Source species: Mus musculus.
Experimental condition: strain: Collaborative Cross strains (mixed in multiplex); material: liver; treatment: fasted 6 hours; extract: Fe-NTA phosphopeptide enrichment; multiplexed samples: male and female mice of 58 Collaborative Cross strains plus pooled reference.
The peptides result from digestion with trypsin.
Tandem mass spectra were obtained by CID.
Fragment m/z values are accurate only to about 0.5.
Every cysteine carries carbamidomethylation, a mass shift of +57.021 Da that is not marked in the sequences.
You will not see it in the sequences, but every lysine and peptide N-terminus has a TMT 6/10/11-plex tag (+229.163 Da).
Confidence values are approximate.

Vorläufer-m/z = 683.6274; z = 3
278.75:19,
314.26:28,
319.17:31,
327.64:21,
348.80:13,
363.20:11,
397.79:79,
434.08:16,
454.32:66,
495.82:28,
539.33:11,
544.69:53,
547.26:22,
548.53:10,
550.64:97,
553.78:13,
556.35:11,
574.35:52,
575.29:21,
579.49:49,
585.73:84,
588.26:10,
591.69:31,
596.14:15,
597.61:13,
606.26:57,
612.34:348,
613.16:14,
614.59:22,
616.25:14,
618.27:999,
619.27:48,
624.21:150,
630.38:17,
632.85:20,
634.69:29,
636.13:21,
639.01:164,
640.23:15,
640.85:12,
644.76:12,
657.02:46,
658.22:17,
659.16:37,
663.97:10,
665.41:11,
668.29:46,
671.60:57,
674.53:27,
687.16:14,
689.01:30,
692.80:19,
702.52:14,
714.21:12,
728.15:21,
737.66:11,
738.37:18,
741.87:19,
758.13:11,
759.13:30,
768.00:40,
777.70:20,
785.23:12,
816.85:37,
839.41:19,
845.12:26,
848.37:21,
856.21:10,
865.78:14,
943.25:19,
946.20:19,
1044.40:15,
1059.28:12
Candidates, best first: {"S[Phospho]RTAS[Phospho]LTSAAS[Phospho]IDGSR": 0.85, "SRT[Phospho]AS[Phospho]LTSAAS[Phospho]IDGSR": 0.10}
Localization is not certain.
Modifications: phosphorylation on S1, phosphorylation on S5 and phosphorylation on S11 | Calculated monoisotopic mass: 2047.8581 Da | Explained intensity: 15% | Bonds covered: 5 of 15 | Protein match: Protein NDRG2 (Ndrg2, Q9QYG0) | Location: 328-343 | Observed mass: 2047.860 Da
Peak labels for the leading candidate:
  319.17 y3 +GSR
  547.26 y5 +ID
  579.49 y11²⁺
  327.64 b3²⁺ +S[Phospho]RT
  668.29 b10²⁺
  314.26 b4-H3PO4²⁺
  397.79 b5-H3PO4²⁺
  454.32 b6-H3PO4²⁺
  816.85 b13-H3PO4²⁺
  624.21 b9-H2O²⁺ or b9-NH3²⁺